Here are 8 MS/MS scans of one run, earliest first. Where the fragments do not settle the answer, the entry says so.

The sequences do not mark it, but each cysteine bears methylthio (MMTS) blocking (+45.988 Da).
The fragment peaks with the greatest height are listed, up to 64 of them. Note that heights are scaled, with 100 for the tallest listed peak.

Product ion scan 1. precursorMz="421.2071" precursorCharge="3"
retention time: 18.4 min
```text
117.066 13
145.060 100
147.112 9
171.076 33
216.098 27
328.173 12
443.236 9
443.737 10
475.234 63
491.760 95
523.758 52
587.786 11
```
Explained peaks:
a2 117.066
b2 145.060
b3 216.098
y10-CH4SO++ 443.236
y10++ 475.234
y11-CH4SO++ 491.760
y11++ 523.758
y13++ 587.786
Assignment: SGAPGGR[+28.0313]GGASM[+15.9949]GR
Estimated confidence: unlikely
Could also be: none close

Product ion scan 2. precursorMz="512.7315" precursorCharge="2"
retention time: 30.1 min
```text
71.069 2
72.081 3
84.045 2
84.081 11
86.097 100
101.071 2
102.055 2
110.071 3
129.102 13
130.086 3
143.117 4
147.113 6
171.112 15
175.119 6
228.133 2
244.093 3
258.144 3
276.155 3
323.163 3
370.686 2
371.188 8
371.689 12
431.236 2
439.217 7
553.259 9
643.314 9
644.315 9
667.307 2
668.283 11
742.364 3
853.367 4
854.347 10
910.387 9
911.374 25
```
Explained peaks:
imm(E-H2O) 84.045
imm(K-NH3) 84.081
imm(L/I) 86.097
imm(E) 102.055
y1-H2O 129.102
y1-NH3 130.086
a2 143.117
y1 147.113
b2 171.112
b3 228.133
internal-GGE 244.093
y2-H2O 258.144
y2 276.155
y3 439.217
y4 553.259
y5 668.283
y7 854.347
y8 911.374
Assignment: LGGEN[+0.9840]NYEK
Estimated confidence: probable
Could also be: none close

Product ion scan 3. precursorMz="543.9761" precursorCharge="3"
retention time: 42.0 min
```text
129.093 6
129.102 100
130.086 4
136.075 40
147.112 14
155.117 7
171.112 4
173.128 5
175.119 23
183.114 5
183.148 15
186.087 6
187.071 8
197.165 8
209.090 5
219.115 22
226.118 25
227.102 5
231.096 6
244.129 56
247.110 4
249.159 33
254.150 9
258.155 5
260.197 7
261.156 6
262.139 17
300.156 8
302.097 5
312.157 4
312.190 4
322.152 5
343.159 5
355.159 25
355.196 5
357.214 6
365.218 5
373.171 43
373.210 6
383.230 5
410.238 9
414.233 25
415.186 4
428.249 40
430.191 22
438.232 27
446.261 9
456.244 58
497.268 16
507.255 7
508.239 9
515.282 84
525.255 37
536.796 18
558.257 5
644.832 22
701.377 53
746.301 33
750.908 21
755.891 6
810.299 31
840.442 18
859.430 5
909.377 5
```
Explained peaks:
y1 175.119
y4++ 258.155
b7++ 373.210
y9++ 536.796
y11++ 644.832
y12++ 701.377
y13++ 750.908
Assignment: KVLTDSTQIQPSRR selected as M+1
Estimated confidence: probable
Could also be: none close

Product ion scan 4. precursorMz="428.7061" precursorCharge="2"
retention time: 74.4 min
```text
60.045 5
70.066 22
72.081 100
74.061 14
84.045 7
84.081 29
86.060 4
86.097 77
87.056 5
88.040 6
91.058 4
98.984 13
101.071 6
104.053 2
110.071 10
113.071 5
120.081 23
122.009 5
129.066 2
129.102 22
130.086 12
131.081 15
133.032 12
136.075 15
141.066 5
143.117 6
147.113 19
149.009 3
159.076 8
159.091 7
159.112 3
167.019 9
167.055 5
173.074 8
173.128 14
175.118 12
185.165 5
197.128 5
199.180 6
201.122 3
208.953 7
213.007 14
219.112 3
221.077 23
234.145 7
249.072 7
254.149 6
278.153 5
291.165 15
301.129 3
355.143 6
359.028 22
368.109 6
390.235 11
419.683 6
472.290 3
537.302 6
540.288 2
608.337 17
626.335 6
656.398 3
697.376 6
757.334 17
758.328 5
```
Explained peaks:
imm(S) 60.045
imm(V) 72.081
imm(K-NH3) 84.081
imm(F) 120.081
y1-H2O 129.102
y1-NH3 130.086
y1 147.113
a2 221.077
y2 234.145
b2 249.072
y3 291.165
internal-CAF 368.109
y4 390.235
y5 537.302
y6 608.337
y7 757.334
Assignment: VCAFVGSK
Estimated confidence: confident
Could also be: none close

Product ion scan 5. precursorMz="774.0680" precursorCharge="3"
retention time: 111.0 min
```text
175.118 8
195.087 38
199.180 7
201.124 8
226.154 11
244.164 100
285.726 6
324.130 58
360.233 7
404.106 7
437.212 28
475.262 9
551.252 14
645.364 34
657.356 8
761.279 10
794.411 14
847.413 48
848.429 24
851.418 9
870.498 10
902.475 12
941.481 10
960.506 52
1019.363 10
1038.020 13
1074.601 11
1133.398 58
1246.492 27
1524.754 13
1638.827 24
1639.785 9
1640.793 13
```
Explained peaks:
b2 195.087
y2-H2O 226.154
y2 244.164
b3 324.130
b4 437.212
y6 657.356
y7 794.411
y17++ 941.481
b19++ 1038.020
b14 1524.754
Assignment: GHELPVKEGYESVVHALNDPK selected as M+2
Estimated confidence: probable
Could also be: none close

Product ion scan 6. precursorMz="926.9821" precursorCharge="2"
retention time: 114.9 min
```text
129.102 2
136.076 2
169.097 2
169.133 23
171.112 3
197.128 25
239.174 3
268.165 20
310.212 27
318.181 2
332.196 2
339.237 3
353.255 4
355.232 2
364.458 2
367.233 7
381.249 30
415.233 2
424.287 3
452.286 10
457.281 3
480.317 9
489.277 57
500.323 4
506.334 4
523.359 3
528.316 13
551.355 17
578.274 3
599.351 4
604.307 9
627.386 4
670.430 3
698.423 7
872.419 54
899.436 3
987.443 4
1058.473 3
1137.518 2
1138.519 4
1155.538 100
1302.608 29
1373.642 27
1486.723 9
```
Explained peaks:
internal-AP 169.097
internal-PV-CO 169.133
b2 171.112
internal-PV 197.128
b3 268.165
internal-PVL 310.212
internal-LAF 332.196
a4 339.237
b4 367.233
internal-APVL 381.249
b5 480.317
y5 489.277
a6 523.359
internal-PVLAF 528.316
b6 551.355
y12++ 578.274
y6 604.307
a7 670.430
b7 698.423
y9 872.419
y10 987.443
y12-H2O 1137.518
y12-NH3 1138.519
y12 1155.538
y13 1302.608
y14 1373.642
y15 1486.723
Assignment: VAPVLAFPADGPNN[+0.9840]TVGGR
Estimated confidence: confident
Could also be: none close

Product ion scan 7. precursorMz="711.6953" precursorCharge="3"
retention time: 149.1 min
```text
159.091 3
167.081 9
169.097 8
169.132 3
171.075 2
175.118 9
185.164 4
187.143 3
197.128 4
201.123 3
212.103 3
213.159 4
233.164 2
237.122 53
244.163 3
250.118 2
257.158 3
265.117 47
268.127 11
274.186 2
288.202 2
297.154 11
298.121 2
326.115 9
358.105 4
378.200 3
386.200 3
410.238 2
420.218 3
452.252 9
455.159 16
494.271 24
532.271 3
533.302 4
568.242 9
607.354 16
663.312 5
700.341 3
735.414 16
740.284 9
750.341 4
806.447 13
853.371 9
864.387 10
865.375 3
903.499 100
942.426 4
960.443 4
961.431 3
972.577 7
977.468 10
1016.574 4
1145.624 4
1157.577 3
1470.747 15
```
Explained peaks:
y1 175.118
b2 257.158
b4++ 268.127
b3 420.218
b5 663.312
b12++ 700.341
b6 750.341
Assignment: QKYDQSSSHQIPVM[+15.9949]SPKR selected as M+1
Estimated confidence: unlikely
Could also be: none close

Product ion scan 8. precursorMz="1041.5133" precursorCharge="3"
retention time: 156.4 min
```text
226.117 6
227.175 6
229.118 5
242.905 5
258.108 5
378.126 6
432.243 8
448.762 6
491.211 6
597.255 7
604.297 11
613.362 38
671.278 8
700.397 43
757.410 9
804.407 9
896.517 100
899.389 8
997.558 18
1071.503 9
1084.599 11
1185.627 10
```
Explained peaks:
internal-PQ 226.117
b2 227.175
internal-DI 229.118
internal-FDD 378.126
y8++ 448.762
internal-LFDD 491.211
b5 604.297
y5 613.362
y6 700.397
b7 804.407
y8 896.517
y9 997.558
y10 1084.599
y11 1185.627
Assignment: LLFDDISPESLEDIDSM[+15.9949]TSTPVSPQQLK selected as M+1
Estimated confidence: probable
Could also be: none close

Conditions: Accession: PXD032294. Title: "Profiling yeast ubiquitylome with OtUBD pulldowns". Biological source: Saccharomyces cerevisiae. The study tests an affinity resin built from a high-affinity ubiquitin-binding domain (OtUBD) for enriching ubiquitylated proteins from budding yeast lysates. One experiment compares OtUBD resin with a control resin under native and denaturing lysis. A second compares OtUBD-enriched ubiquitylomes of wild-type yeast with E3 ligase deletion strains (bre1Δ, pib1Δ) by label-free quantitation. Proteolytic enzyme: trypsin. Mass spectrometer: Q Exactive.